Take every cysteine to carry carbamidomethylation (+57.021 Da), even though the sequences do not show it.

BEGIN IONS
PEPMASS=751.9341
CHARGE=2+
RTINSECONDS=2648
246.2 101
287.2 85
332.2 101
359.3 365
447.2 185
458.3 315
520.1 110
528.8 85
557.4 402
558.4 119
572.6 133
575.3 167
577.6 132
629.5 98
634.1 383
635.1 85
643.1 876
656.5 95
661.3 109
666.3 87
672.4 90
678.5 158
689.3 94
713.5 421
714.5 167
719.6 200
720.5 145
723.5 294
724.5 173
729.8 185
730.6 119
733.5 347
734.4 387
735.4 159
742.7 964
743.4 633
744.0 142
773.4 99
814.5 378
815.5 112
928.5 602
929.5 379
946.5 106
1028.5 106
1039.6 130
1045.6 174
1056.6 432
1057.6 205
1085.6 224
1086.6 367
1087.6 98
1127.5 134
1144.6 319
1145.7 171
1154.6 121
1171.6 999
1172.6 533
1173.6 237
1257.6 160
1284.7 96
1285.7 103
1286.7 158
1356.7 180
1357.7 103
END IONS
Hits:
- FAIDQNTGVVVLVK, probability 0.99
PTMs: none | Elemental formula: C69H115N17O20 | Theoretical neutral mass: 1501.8504 Da | Precursor mass error: +2.1 ppm | Cleavages seen: 13 of 13 | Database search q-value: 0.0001 | Precursor neutral mass: 1501.854 Da
Identified fragments:
ion	m/z
y2	246.2
y3	359.3
y4	458.3
y5	557.4
y6	656.5
y7	713.5
y8	814.5
y9	928.5
y10	1056.6
y10^2	528.8
y11	1171.6
y12	1284.7
y12^2	643.1
y13^2	678.5
b3	332.2
b4	447.2
b5	575.3
b6	689.3
b9	946.5
b10	1045.6
b11	1144.6
b12	1257.6
b13	1356.7
y10-NH3	1039.6
y11-NH3	1154.6
b6-NH3	672.4
b7-NH3	773.4
b10-NH3	1028.5
b11-NH3	1127.5
a6	661.3
parent-H2O^2	742.7
y5+i	558.4
y7+i	714.5
y8+i	815.5
y9+i	929.5
y10+i	1057.6
b11+i	1145.7
y11+i	1172.6
b13+i	1357.7

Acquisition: Sample details: run type: standard; material: synthetic tryptic peptide pool. The spectra come from Orbitrap Fusion ETD, and fragmentation was by CID. The fragment scans are low resolution (about ±0.5 m/z). The peptides are synthetic standards.